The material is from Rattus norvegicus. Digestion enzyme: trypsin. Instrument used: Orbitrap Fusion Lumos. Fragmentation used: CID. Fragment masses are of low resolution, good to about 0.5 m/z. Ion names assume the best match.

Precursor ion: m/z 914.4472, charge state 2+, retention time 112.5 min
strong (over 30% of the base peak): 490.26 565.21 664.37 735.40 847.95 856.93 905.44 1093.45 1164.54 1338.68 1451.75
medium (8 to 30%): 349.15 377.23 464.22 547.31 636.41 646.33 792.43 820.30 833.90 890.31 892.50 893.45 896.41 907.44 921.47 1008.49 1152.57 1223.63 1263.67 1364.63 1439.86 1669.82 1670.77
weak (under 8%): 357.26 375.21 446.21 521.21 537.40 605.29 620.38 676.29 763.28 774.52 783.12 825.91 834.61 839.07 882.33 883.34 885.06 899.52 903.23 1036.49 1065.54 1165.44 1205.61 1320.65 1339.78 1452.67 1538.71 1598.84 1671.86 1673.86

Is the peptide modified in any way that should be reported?
Yes. Modification entry: a TMT 6/10/11-plex tag on the N-terminus.

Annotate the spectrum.
1338.68 = b12; 490.26 = y4; 1164.54 = y12; 847.95 = b15++; 1093.45 = y11; 735.40 = b5; 664.37 = b4; 905.44 = precursor-H2O++; 1451.75 = y15; 565.21 = b3; 1263.67 = y13; 907.44 = y9; 921.47 = b7; 792.43 = b6; 377.23 = b1; 1364.63 = y14; 820.30 = y8; 1008.49 = b8; 646.33 = b4-H2O; 636.41 = a4; 1223.63 = b11; 547.31 = b3-H2O; 349.15 = a1; 890.31 = y9-NH3; 1152.57 = b10; 1439.86 = b13; 464.22 = b2; 1339.78 = b12 13C; 763.28 = y7; 446.21 = b2-H2O; 774.52 = b6-H2O; 1036.49 = y10; 1065.54 = b9; 1165.44 = y12 13C; 1538.71 = b14; 537.40 = a3; 1452.67 = y15 13C; 605.29 = y5; 1320.65 = b12-H2O; 676.29 = y6; 1205.61 = b11-H2O

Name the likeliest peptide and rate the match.
(tmt)-FSTVAGESGSADTVRD (prob. 0.99)

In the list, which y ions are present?
y4, y5, y6, y7, y8, y9, y10, y11, y12, y13, y14 and y15.

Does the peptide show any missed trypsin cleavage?
1 left uncut: after R15.